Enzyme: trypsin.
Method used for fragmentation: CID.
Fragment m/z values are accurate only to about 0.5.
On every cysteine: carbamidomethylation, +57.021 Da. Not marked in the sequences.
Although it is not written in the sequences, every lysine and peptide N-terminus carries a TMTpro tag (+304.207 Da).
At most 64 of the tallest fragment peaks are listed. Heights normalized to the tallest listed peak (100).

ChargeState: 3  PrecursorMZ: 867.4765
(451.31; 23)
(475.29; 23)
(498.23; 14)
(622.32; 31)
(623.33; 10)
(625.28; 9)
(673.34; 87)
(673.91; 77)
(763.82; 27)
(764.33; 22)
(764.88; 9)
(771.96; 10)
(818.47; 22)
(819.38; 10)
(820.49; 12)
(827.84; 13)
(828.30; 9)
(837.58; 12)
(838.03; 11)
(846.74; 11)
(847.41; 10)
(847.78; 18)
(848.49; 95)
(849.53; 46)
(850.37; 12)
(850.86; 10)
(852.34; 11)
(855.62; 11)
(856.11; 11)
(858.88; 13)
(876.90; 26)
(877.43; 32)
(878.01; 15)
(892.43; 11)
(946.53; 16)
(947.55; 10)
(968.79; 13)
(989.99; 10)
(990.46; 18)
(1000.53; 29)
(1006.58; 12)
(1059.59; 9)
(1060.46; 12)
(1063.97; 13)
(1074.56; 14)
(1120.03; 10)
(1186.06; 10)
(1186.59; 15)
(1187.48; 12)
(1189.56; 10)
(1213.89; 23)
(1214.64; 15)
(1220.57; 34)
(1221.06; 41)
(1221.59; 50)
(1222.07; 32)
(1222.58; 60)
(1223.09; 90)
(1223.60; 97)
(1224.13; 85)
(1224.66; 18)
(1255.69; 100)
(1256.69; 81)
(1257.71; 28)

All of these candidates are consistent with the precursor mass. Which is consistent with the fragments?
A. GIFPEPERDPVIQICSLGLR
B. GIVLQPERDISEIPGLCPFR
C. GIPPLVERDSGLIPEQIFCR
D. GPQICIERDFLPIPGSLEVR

A = GIFPEPERDPVIQICSLGLR. b and y ions with a match: 18 for A, 6 for B, 6 for C and 2 for D.

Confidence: very strong
Identified fragments: 475.29 b2 | 622.32 b3 | 623.33 b3 iso1 | 673.34 b9++ | 763.82 y13++ | 818.47 y7 | 819.38 y7 iso1 | 820.49 a5 | 827.84 b12++ | 848.49 b5 | 849.53 b5 iso1 | 877.43 y15++ | 892.43 b13++ | 946.53 y8 | 947.55 y8 iso1 | 990.46 y17++ | 1059.59 y9 | 1074.56 b7 | 1213.89 b19++ | 1255.69 y11 | 1256.69 y11 iso1